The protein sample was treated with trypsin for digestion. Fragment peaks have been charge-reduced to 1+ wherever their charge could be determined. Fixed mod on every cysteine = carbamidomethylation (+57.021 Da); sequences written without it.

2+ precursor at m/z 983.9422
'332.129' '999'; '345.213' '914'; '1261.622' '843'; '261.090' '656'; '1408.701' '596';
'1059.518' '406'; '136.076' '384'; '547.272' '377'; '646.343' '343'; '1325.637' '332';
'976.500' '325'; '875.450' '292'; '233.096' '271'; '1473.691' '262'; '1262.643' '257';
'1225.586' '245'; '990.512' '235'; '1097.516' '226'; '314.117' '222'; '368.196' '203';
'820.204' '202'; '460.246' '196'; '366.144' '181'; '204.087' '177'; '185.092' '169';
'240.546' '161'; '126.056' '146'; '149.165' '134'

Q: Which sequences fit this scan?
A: EMAYFTTM[Oxidation]TTQVSDPTK
Assignment confidence: high, 99%

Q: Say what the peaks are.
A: 136.076 is imm. Y | 233.096 is a2 | 261.090 is b2 | 314.117 is b3-H2O | 332.129 is b3 | 345.213 is y3 | 460.246 is y4 | 547.272 is y5 | 646.343 is y6 | 875.450 is y8 | 976.500 is y9 | 1325.637 is y12 | 1408.701 is y13-CH4SO

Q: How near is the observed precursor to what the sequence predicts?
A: Theoretical m/z 983.9423; mass error -0.1 ppm.

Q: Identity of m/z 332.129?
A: The identity of the m/z 332.129 peak is b3: the first 3 residues (EMA), charge 1+.

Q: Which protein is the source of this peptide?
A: dihydrofolate reductase (LOC113504124, A0A7E5WNX6, Trichoplusia ni), residues 31 to 47.